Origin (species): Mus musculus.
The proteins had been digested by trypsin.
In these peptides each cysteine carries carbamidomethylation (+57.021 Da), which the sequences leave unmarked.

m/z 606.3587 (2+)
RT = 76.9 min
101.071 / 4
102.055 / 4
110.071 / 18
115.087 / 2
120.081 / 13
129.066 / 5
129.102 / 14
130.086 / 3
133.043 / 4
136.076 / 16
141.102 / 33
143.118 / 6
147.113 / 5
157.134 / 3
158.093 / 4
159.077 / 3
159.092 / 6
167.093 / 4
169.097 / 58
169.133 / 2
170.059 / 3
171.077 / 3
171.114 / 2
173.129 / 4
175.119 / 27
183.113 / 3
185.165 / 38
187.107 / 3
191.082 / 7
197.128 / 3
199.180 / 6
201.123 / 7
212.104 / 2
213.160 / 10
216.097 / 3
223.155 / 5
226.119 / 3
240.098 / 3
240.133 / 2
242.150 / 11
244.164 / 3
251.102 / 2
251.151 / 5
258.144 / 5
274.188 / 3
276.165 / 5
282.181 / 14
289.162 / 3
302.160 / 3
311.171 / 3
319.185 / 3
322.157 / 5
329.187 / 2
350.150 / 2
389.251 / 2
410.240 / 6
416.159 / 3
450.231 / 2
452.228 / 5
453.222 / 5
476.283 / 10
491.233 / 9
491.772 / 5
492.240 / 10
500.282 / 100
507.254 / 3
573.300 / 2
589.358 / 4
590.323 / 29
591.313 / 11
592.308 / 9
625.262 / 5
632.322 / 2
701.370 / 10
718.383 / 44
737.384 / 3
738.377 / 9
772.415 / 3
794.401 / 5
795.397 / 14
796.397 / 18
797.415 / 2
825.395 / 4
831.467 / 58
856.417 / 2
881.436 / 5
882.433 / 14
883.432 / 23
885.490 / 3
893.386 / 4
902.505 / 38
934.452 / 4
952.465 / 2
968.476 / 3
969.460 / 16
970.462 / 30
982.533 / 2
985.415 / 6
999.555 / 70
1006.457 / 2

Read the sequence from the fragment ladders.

Precursor record: m/z 606.3587 | charge 2+ | neutral mass 1210.703 Da.

The y ladder begins at 19.018 (water plus a proton) and is read from the C-terminus:
y1 175.119: +156.101 = R
y2 276.165: +101.046 = T
y3 389.251: +113.086 = L/I
y4 476.283: +87.032 = S
y5 590.323: +114.040 = N
y6 718.383: +128.060 = Q
y7 831.467: +113.084 = L/I
y8 902.505: +71.038 = A
y9 999.555: +97.050 = P
Difference between MH+ and the last y ion: 212.16 = a gap (could be L/I + V, in either order)

Sequence with mass gaps: {212.16}PALQNSLTR. Mass does not tell L from I, so L stands for either.

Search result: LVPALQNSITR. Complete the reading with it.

212.16 = LV (calculated 212.152)
The peptide's calculated mass is 1210.703 Da.

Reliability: high
Peak identities: 101.071 [immonium Q]; 141.102 [int(PA-CO)]; 158.093 [y1-NH3]; 169.097 [int(PA)]; 169.133 [int(VP-CO)]; 173.129 [int(SI-CO)]; 175.119 [y1]; 183.113 [int(SI-H2O)]; 185.165 [a2]; 197.128 [int(VP)]; 201.123 [int(SI)]; 213.160 [b2]; 242.150 [int(LQ)]; 276.165 [y2]; 282.181 [int(PAL)]; 389.251 [y3]; 410.240 [int(PALQ)]; 476.283 [y4]; 491.772 [y9-NH3^2+]; 500.282 [y9^2+]; 573.300 [y5-NH3]; 590.323 [y5]; 718.383 [y6]; 831.467 [y7]; 902.505 [y8]; 982.533 [y9-NH3]; 999.555 [y9]